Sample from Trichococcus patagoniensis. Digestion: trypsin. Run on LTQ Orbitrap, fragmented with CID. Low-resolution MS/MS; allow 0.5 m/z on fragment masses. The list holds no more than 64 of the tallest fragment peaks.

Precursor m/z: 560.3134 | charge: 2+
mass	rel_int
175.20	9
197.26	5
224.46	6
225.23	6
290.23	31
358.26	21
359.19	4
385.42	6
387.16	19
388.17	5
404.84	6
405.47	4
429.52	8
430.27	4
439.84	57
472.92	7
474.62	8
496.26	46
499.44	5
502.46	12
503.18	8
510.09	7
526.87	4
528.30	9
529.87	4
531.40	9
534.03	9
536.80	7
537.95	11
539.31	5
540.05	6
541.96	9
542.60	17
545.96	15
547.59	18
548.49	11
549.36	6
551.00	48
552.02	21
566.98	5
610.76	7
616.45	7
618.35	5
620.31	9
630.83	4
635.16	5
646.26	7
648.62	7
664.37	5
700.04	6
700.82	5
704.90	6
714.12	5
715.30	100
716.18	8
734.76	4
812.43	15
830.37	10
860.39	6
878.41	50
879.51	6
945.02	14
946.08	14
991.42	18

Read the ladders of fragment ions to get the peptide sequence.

The neutral mass is 1118.612 Da for the 2+ precursor at m/z 560.3134.

Beginning at water plus a proton (19.018), read the y ions from the C-terminus:
y1 175.20: +156.18 = R
y2 290.23: +115.03 = D
y(n) 618.35: +328.12 = a gap that this step does not resolve
y(n) 715.30: +96.95 = P
y(n) 878.41: +163.11 = Y
y(n) 991.42: +113.01 = L/I
Gap from the last y ion to MH+: 128.20 = K/Q

b series from the N-terminal end, starting value H+ (1.007):
b(n) 502.46: +501.45 = a gap that this step does not resolve
b(n) 830.37: +327.91 = a gap that this step does not resolve
MH+ less water exceeds the last b ion by 271.24, corresponding to possibly D + R (order not shown)

Sequence with mass gaps: (K/Q)LYP<327.91>DR. Any L could be I.

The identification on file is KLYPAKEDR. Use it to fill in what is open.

Gap 327.91 -> AKE (328.175)
Total: 1118.608 Da calculated, 1118.612 Da from the precursor.

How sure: confident
Interpreted peaks: 175.20 (y1), 290.23 (y2), 618.35 (y5), 715.30 (y6), 358.26 (y6++), 878.41 (y7), 439.84 (y7++), 991.42 (y8), 496.26 (y8++), 502.46 (b4), 830.37 (b7), 860.39 (y7-H2O), 387.16 (b3-H2O), 812.43 (b7-H2O), 551.00 (precursor-H2O++), 716.18 (y6 isotope), 879.51 (y7 isotope)